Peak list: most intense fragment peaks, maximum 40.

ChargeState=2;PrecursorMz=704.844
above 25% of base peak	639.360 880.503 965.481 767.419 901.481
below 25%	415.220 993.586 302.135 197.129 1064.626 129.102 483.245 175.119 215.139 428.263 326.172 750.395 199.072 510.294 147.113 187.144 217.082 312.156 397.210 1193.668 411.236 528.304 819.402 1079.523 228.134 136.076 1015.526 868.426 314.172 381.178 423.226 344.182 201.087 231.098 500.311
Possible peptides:
1) ESLNPGM(ox)QLFEK, probability 99%
Modified residues: oxidation on M7; Formula: C61H97N15O21S; Calculated monoisotopic mass: 1407.6704 Da; Cleavages seen: 6 of 11
Identified fragments: 129.102 = y1-H2O+; 147.113 = y1+; 199.072 = b2-H2O+; 217.082 = b2+; 312.156 = b3-H2O+; 423.226 = y3+; 483.245 = y8++; 868.426 = y7+; 901.481 = y8-CH4SO+; 965.481 = y8+; 1015.526 = y9-CH4SO+; 1079.523 = y9+

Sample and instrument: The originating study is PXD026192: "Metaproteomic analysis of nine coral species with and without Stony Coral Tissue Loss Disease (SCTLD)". The proteins underwent trypsin digestion. Recorded on Orbitrap Fusion Lumos.